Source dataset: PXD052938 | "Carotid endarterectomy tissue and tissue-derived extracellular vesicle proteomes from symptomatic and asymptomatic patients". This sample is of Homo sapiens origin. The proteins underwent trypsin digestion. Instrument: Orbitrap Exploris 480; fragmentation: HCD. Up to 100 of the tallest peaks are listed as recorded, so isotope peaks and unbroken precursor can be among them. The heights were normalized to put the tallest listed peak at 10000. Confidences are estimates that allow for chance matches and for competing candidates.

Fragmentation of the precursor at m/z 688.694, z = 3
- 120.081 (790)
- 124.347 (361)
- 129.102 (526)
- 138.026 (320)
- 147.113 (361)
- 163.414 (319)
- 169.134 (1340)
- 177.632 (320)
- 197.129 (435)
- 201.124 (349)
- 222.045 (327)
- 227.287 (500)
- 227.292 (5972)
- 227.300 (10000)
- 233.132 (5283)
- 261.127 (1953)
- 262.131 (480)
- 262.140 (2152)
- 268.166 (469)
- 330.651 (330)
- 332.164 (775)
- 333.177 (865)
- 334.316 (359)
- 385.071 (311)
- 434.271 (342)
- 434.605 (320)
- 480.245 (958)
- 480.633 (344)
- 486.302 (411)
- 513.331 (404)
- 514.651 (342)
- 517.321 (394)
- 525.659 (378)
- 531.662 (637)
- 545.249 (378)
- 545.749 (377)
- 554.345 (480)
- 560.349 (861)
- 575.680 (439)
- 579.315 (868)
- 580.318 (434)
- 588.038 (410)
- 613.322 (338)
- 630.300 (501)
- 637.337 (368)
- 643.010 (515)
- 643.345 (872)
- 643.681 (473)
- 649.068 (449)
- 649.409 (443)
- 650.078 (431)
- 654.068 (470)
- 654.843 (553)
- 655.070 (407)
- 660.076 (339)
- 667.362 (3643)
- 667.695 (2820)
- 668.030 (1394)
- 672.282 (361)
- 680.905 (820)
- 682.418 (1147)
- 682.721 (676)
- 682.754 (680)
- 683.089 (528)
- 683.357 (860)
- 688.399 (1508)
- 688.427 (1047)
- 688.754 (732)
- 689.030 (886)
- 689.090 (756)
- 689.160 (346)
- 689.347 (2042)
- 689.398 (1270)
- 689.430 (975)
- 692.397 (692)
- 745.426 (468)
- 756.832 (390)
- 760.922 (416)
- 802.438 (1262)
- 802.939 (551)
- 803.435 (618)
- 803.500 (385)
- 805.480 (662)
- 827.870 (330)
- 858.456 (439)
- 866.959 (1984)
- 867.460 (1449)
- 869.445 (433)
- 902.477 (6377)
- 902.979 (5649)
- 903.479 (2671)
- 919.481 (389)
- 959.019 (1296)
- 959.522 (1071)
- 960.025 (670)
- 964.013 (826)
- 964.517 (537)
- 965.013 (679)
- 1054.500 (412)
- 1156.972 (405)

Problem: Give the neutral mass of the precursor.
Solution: Computed: 2063.060 Da. Method: (m/z − 1.00728) × 3.

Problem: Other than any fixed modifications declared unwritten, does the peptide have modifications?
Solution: Reportable modification: yes; oxidation on M1 and deamidation on N17.

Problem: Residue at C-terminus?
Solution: Lysine (K).

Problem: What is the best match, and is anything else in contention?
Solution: M[+15.9949]LAEDELRDAVLLVFAN[+0.9840]K (99%)

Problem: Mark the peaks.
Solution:
y1: 147.113
y2: 262.140
y3: 333.177
y4: 480.245
y5: 579.315
y6: 692.397
y7: 805.480
y14 2+: 802.438
y15 2+: 866.959
y16 2+: 902.477
y17 2+: 959.019
b2: 261.127
b3: 332.164
b9 2+: 545.249
b11 2+: 630.300
y1-H2O: 129.102
b2-CH4SO: 197.129
b3-CH4SO: 268.166
a2: 233.132
parent-CH4SO 3+: 667.362
immonium F: 120.081
b2 13C: 262.131
b9 2+ 13C: 545.749
y5 13C: 580.318
parent-CH4SO 3+ 13C: 667.695
parent-CH4SO 3+ 13C2: 668.030
y14 2+ 13C: 802.939
y14 2+ 13C2: 803.435
y15 2+ 13C: 867.460
y16 2+ 13C: 902.979
y16 2+ 13C2: 903.479
y17 2+ 13C: 959.522
y17 2+ 13C2: 960.025

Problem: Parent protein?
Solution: ADP-ribosylation factor 1 (ARF1, P84077), residues 110 to 127; number of other genes with the same peptide: 1.